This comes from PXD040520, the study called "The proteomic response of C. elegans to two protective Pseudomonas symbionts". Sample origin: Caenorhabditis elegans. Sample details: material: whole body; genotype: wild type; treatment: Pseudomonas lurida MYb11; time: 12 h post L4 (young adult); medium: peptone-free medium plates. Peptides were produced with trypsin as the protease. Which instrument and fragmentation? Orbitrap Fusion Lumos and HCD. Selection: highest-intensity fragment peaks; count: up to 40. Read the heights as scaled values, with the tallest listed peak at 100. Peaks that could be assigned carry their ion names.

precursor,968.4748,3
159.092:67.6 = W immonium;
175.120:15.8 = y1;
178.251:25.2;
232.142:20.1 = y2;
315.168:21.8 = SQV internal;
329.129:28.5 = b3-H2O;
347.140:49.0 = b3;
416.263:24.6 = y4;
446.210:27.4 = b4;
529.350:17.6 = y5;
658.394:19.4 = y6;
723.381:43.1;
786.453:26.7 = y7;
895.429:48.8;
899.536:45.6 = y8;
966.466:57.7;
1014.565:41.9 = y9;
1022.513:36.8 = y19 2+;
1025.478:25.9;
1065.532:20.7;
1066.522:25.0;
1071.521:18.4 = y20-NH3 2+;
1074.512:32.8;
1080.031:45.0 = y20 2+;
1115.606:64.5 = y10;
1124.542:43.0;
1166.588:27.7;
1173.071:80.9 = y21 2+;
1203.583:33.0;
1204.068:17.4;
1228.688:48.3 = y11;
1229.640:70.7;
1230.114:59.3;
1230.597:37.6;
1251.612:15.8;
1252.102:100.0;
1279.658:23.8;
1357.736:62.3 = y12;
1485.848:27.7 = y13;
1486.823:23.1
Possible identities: {"MSQVLWDGGEDAEKELTDIQEIALGR": "confident, 99%"}
Modifications: none
Matched intensity: 52%
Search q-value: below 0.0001
Protein's organism: Caenorhabditis elegans
Observed mass: 2902.403 Da
Order not shown by the fragments: M1-Q3, G8-E13, A23-L24